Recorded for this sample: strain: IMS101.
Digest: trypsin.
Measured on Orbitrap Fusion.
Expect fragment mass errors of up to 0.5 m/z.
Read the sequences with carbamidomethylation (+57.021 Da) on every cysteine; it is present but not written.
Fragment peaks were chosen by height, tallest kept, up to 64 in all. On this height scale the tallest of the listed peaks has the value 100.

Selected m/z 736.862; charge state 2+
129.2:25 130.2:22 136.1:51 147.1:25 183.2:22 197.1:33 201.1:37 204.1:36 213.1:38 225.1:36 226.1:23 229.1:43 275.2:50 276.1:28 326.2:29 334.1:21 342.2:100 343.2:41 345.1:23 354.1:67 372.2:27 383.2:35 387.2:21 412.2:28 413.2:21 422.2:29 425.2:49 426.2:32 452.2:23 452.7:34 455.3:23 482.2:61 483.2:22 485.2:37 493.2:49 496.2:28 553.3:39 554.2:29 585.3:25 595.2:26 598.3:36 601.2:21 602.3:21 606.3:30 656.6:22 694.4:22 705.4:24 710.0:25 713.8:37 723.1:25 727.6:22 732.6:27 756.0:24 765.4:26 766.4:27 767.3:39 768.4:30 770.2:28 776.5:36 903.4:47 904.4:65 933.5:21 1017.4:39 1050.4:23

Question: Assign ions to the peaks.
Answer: y2 (213.1), y4 (383.2), y5 (482.2), y7 2+ (387.2), b2 (225.1), b3 (354.1), b4 (425.2), b5 (496.2), b6 (553.3), a2 (197.1), y3 or a3 (326.2), Imm-Y (136.1), y5 iso1 (483.2)

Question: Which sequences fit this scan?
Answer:
1. [Gln->pyro-Glu]-QLEAAGFQYVGIGH (0.99)

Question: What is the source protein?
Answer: UDP-glucose 6-dehydrogenase (Tery_2477, Q111Y8), residues 458 to 471.

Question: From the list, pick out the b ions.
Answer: b2, b3, b4, b5 and b6.

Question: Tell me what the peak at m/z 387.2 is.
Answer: At m/z 387.2 the ion is y7 2+, which denotes the last 7 residues (QYVGIGH), charge 2+.